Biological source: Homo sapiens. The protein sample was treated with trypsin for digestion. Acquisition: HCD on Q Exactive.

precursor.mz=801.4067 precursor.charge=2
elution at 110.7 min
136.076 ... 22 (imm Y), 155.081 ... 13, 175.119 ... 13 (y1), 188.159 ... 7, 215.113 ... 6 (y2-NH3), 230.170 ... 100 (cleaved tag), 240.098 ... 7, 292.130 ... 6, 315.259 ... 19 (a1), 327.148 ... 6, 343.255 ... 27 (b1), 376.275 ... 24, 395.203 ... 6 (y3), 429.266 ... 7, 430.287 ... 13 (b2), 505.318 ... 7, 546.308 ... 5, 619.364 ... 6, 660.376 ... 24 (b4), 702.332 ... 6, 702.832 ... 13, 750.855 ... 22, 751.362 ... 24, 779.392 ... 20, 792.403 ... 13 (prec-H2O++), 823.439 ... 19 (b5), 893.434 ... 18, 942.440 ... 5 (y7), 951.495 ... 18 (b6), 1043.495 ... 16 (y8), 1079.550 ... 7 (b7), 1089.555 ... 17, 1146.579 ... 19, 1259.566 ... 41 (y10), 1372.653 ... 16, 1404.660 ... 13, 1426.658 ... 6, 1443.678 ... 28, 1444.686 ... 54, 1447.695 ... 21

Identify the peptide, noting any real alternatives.
[+229.1629]-ISQ[+0.9840]TYQQQYGR
Assignment confidence: 0.99

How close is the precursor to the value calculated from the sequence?
With a calculated m/z of 801.4097, the error comes to -3.7 ppm.

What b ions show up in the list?
b1, b2, b4, b5, b6 and b7.